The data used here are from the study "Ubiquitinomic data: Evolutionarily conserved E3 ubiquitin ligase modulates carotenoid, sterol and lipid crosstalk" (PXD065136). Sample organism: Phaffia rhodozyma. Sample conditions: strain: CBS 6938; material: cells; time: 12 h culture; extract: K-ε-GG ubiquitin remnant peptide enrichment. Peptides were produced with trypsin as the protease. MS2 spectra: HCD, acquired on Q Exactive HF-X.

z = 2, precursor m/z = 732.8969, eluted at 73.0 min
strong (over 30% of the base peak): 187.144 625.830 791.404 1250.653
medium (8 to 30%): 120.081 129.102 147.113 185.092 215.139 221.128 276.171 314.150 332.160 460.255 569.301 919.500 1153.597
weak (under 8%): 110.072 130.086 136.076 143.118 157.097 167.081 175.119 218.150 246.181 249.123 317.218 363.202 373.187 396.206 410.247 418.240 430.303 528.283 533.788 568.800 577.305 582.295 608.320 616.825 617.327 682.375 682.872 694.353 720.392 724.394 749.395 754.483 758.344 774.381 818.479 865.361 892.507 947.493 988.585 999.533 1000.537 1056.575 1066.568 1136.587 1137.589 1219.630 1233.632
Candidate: TLPSFKPFETAAR - 0.99
Monoisotopic mass: 1463.7773 Da | Precursor mass error: +1.4 ppm | Explained intensity: 76% | Bond coverage: 10 of 12 | Source protein: DNA-directed RNA polymerase subunit (A0A0F7SHN3) | Species: Phaffia rhodozyma | Stretches of unproven order: F8-E9, T10-A11
Peak annotations:
791.404	y7
625.830	y11++
187.144	a2
1250.653	y11
460.255	y8++
314.150	internal PSF-H2O
276.171	internal FK
215.139	b2
185.092	internal PS
919.500	y8
332.160	internal PSF
120.081	F immonium
1153.597	y10
175.119	y1
1066.568	y9
577.305	y10++
167.081	internal PS-H2O
418.240	y4
617.327	y11-H2O++ 13C
616.825	y11-H2O++
682.872	y12++ 13C
363.202	internal SFK
157.097	internal PS-CO
533.788	y9++
694.353	y6
682.375	y12++
396.206	y7++
774.381	y7-NH3
1219.630	b11
528.283	b5-H2O
1233.632	y11-NH3